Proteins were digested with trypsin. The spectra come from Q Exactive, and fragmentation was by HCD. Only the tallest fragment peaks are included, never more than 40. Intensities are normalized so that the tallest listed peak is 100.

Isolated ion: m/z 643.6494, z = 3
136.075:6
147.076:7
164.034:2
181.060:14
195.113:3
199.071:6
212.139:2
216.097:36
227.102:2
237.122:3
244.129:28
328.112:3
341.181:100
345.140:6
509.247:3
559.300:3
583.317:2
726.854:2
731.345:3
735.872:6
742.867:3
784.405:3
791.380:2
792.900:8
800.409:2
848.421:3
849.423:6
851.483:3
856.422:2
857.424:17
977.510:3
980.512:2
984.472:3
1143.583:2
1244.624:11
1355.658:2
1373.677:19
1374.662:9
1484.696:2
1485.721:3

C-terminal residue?
It is glutamine (Q).

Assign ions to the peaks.
  147.076 y1 +Q
  244.129 y2 +P
  341.181 y3 +P
  583.317 y4 +K[+114.0429]
  849.423 y6 +HE
  977.510 y7 +K
  792.900 y12^2
  857.424 y13^2 +E
  216.097 b2 +SQ
  345.140 b3 +E
  227.102 y2-NH3
  848.421 y13-H2O^2
  199.071 b2-NH3
  328.112 b3-NH3
  195.113 int(PP)
  509.247 int(HEK[+114.0429])
  136.075 immonium Y

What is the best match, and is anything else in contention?
SQETYETLKHEK[+114.0429]PPQ
Estimated confidence: near certain, 99%

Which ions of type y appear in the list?
y1, y2, y3, y4, y6, y7, y12 and y13.

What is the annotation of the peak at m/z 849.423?
The peak at m/z 849.423 is y6: the last 6 residues (HEKPPQ), charge 1+.

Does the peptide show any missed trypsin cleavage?
1 (after K9).